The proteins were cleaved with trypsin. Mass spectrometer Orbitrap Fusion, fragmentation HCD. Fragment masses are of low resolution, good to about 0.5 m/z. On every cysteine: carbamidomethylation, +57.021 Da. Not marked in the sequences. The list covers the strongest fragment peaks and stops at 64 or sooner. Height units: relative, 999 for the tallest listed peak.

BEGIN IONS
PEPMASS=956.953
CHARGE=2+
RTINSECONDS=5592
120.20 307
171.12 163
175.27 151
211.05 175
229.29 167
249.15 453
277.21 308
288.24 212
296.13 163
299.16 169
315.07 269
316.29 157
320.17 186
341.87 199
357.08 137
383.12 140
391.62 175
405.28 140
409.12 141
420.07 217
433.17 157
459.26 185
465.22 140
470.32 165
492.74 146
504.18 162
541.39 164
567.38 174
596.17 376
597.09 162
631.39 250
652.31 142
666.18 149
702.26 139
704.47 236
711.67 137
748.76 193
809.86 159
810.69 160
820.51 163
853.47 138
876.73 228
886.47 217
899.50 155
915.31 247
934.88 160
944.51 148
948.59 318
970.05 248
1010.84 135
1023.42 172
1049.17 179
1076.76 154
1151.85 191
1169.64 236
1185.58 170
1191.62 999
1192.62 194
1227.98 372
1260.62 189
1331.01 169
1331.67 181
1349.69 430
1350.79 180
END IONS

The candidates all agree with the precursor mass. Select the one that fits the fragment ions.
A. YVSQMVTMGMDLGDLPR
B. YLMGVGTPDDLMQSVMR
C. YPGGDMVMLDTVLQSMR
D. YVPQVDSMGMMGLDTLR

B fits best.

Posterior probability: 0.99
Labelled peaks: 175.27 is y_1; 405.28 is y_3; 1191.62 is y_10; 596.17 is y_10++; 1349.69 is y_12; 277.21 is b_2; 465.22 is b_4; 288.24 is y_2-H2O; 1331.67 is y_12-H2O; 704.47 is b_7-H2O; 249.15 is a_2; 1192.62 is y_10 13C; 1350.79 is y_12 13C